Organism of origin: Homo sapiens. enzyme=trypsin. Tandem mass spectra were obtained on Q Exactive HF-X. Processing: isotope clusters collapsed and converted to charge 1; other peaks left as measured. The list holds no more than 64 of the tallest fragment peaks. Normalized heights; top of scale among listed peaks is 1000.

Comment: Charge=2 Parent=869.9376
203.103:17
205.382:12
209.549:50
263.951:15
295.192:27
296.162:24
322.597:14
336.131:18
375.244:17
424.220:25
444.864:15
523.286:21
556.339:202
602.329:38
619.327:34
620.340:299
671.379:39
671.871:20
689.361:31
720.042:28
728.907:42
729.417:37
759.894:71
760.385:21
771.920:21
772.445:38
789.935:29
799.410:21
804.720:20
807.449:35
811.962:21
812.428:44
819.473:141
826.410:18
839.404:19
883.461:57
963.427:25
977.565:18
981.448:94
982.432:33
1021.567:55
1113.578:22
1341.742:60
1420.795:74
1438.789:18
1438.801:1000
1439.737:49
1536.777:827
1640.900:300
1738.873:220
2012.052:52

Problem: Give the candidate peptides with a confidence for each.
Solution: TTPPTQK[Label:2H(4)]PPS[Phospho]PPMSGK[Label:2H(4)]
P(correct): 99%

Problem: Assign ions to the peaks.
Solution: 203.103 [b2]; 295.192 [y3]; 296.162 [int. TPP]; 424.220 [int. PPTQ]; 523.286 [y5]; 556.339 [int. PPTQK[Label:2H(4)]]; 602.329 [y6-H2O]; 620.340 [y6]; 671.379 [y13-H3PO4++]; 689.361 [y7-H3PO4]; 759.894 [y14-H2O++]; 760.385 [y14-NH3++]; 883.461 [y9-H3PO4]; 963.427 [y9-H2O]; 981.448 [y9]; 1021.567 [b10-H3PO4]; 1341.742 [y13-H3PO4]; 1438.801 [y14-H3PO4]; 1439.737 [y13]; 1536.777 [y14]; 1738.873 [parent]

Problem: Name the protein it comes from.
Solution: Abl interactor 2 (ABI2, Q9NYB9), residues 174 to 189.

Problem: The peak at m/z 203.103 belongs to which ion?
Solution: Ion: b2. m/z: 203.103. Corresponds to the first 2 residues (TT), charge 1+.